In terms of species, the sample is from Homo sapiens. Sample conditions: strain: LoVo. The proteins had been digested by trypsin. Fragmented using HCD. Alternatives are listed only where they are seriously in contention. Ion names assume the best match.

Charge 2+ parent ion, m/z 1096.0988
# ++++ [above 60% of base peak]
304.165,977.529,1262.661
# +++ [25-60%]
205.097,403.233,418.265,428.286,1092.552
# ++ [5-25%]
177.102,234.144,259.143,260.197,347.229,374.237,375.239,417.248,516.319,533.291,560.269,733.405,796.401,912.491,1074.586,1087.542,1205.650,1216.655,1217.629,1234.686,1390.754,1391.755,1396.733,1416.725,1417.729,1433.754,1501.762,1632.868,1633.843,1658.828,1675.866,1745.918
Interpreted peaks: 177.102 a(2)+ | 205.097 b(2)+ | 234.144 y(2)+ | 304.165 b(3)+ | 347.229 y(3)+ | 375.239 a(4)+ | 403.233 b(4)+ | 418.265 y(4)+ | 516.319 b(5)+ | 533.291 y(5)+ | 560.269 int(PFSLD) | 733.405 y(7)+ | 912.491 b(8)-NH3+ | 977.529 y(9)+ | 1092.552 y(10)+ | 1205.650 y(11)+ | 1262.661 y(12)+ | 1416.725 y(13)-NH3+ | 1417.729 y(13)-NH3+ isotope | 1433.754 y(13)+ | 1658.828 y(15)-NH3+ | 1675.866 y(15)+
Peptide candidates:
1) GFVVINQK[Carbamyl]GIDPFSLDALSK	99%
Monoisotopic mass: 2190.1685 Da
Mass error: +6.6 ppm
Observed mass: 2190.183 Da
Order not fixed by the main ion series: G1-F2, N6-Q7, P12-F13, S14-L15, S19-K20